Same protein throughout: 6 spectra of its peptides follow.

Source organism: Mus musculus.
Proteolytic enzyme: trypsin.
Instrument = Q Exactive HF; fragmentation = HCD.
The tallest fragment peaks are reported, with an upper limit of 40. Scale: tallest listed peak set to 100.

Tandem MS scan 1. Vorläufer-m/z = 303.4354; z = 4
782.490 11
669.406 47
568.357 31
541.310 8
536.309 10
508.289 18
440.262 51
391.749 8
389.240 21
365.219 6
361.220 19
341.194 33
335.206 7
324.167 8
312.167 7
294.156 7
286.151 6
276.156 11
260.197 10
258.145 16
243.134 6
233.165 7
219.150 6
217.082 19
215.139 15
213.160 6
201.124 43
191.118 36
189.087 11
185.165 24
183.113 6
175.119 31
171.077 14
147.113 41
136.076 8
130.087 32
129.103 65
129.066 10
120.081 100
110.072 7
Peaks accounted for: 147.11 is y1 +K | 341.19 is y2 +H[Carbamidomethyl] | 440.26 is y3 +V | 568.36 is y4 +K | 669.41 is y5 +T | 335.21 is y5++ | 782.49 is y6 +L | 391.75 is y6++ | 213.16 is b2 +LV | 129.10 is y1-H2O | 130.09 is y1-NH3 | 324.17 is y2-NH3 | 185.17 is a2 | 110.07 is immonium H
Plausible peptides:
1. LVTDLTKVH[Carbamidomethyl]K 90%

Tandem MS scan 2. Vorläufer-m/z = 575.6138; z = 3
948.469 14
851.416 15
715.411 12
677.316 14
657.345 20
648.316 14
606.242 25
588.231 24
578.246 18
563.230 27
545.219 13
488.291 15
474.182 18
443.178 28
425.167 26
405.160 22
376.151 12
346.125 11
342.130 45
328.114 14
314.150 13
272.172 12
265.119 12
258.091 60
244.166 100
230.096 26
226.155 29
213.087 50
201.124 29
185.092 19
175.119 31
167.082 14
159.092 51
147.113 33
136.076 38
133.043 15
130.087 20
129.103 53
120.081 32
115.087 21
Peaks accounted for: 147.11 is y1 +K | 244.17 is y2 +P | 851.42 is y7 | 948.47 is y8 +P | 258.09 is b2 +PC[Carbamidomethyl] | 405.16 is b3 +F | 563.23 is b5 +SA | 129.10 is y1-H2O | 130.09 is y1-NH3 | 226.16 is y2-H2O | 488.29 is y4-H2O | 474.18 is b4-H2O | 545.22 is b5-H2O | 230.10 is a2 | 185.09 is int(PD-CO) | 213.09 is int(PD) | 265.12 is int(TY) | 328.11 is int(DET-H2O) | 342.13 is int(PDE) | 346.13 is int(DET) | 443.18 is int(TPDE) | 606.24 is int(PDETY) | 120.08 is immonium F | 133.04 is immonium C(cam) | 136.08 is immonium Y
Plausible peptides:
1. PC[Carbamidomethyl]FSALTPDETYVPK 99%

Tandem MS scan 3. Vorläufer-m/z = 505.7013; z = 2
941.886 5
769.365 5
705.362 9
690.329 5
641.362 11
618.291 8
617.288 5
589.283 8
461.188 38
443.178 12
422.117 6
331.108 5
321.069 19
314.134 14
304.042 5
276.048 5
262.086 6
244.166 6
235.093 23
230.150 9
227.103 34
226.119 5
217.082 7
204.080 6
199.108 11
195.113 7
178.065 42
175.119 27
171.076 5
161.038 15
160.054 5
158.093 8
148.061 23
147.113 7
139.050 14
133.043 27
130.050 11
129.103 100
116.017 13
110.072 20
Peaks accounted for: 148.06 is y1 +E | 235.09 is y2 +S | 461.19 is y4 +PE | 589.28 is y5 +K | 690.33 is y6 +T | 321.07 is b2 +C[Carbamidomethyl]C[Carbamidomethyl] | 422.12 is b3 +T | 130.05 is y1-H2O | 217.08 is y2-H2O | 443.18 is y4-H2O | 133.04 is a1 | 314.13 is int(PES)
Plausible peptides:
1. C[Carbamidomethyl]C[Carbamidomethyl]TKPESE 99%

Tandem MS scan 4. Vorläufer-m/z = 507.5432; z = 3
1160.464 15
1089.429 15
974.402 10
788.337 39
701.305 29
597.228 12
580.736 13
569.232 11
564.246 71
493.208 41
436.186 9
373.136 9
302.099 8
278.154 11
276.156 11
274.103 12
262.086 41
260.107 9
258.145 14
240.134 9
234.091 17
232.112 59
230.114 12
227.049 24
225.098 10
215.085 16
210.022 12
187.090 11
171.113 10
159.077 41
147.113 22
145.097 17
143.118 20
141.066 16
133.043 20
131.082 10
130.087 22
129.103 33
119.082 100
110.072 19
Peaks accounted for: 147.11 is y1 +K | 276.16 is y2 +E | 436.19 is y3 +C[Carbamidomethyl] | 493.21 is y4 +G | 564.25 is y5 +A | 701.31 is y6 +H | 788.34 is y7 +S | 974.40 is y8 +E[Carbamidomethyl] | 1089.43 is y9 +D | 1160.46 is y10 +A | 580.74 is y10++ | 262.09 is b2 +TC[Carbamidomethyl] | 129.10 is y1-H2O | 130.09 is y1-NH3 | 258.15 is y2-H2O | 234.09 is a2 | 143.12 is int(VA-CO) | 171.11 is int(VA) | 225.10 is int(SH) | 232.11 is int(C[Carbamidomethyl]V-CO) | 260.11 is int(C[Carbamidomethyl]V) | 274.10 is int(E[Carbamidomethyl]S) | 302.10 is int(DE[Carbamidomethyl]) | 373.14 is int(ADE[Carbamidomethyl]) | 110.07 is immonium H | 133.04 is immonium C(cam)
Plausible peptides:
1. TC[Carbamidomethyl]VADE[Carbamidomethyl]SHAGC[Carbamidomethyl]EK 85%

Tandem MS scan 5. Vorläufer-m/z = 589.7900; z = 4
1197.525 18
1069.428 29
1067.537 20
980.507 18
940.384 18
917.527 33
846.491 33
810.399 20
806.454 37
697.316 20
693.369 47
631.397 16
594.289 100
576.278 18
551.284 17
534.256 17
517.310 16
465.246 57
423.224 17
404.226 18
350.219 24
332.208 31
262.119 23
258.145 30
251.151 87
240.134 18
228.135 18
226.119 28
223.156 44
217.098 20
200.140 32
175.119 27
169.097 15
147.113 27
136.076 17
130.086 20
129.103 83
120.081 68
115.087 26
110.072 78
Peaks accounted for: 147.11 is y1 +K | 423.22 is y3 +FE | 551.28 is y4 +Q | 940.38 is y7 +NC[Carbamidomethyl]D | 1069.43 is y8 +Q[Deamidated] | 1197.53 is y9 +K | 251.15 is b2 +HL | 350.22 is b3 +V | 465.25 is b4 +D | 594.29 is b5 +E | 129.10 is y1-H2O | 130.09 is y1-NH3 | 258.15 is y2-H2O | 534.26 is y4-NH3 | 332.21 is b3-H2O | 576.28 is b5-H2O | 223.16 is a2 | 200.14 is int(NL-CO) | 226.12 is int(PQ) | 228.14 is int(NL) | 110.07 is immonium H | 120.08 is immonium F
Plausible peptides:
1. HLVDEPQNLIKQ[Deamidated]NC[Carbamidomethyl]DQFEK 90%
2. HLVDEPQNLIKQN[Deamidated]C[Carbamidomethyl]DQFEK 5%
Positional isomers that this scan does not fully resolve.

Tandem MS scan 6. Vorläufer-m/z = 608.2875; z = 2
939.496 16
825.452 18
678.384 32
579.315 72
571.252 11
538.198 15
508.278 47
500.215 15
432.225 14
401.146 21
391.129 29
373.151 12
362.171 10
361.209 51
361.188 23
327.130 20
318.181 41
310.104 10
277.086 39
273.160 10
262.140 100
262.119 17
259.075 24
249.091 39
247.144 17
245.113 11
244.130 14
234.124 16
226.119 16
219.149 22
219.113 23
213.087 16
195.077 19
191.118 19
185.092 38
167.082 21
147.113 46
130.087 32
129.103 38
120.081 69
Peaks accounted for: 147.11 is y1 +K | 262.14 is y2 +D | 361.21 is y3 +V | 508.28 is y4 +F | 579.32 is y5 +A | 678.38 is y6 +V | 825.45 is y7 +F | 939.50 is y8 +N | 277.09 is b2 +M[Oxidation]E | 391.13 is b3 +N | 538.20 is b4 +F | 129.10 is y1-H2O | 130.09 is y1-NH3 | 244.13 is y2-H2O | 245.11 is y2-NH3 | 213.09 is b2-CH4SO | 259.08 is b2-H2O | 327.13 is b3-CH4SO | 249.09 is a2 | 191.12 is int(AF-CO) | 219.11 is int(AF) | 219.15 is int(FV-CO) | 234.12 is int(NF-CO) | 247.14 is int(FV) | 262.12 is int(NF) | 318.18 is int(FVA) | 361.19 is int(NFV) | 362.17 is int(FVD) | 432.23 is int(NFVA) | 120.08 is immonium F
Plausible peptides:
1. M[Oxidation]ENFVAFVDK 90%

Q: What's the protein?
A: Albumin (ALB, P02769, Bos taurus).

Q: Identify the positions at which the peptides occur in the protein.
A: TCVADESHAGCEK (76-88), LVTDLTKVHK (257-266), HLVDEPQNLIKQNCDQFEK (402-420), CCTKPESE (460-467), PCFSALTPDETYVPK (509-523), MENFVAFVDK (571-580).

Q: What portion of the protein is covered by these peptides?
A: Together they cover 75 out of 607 residues (12%).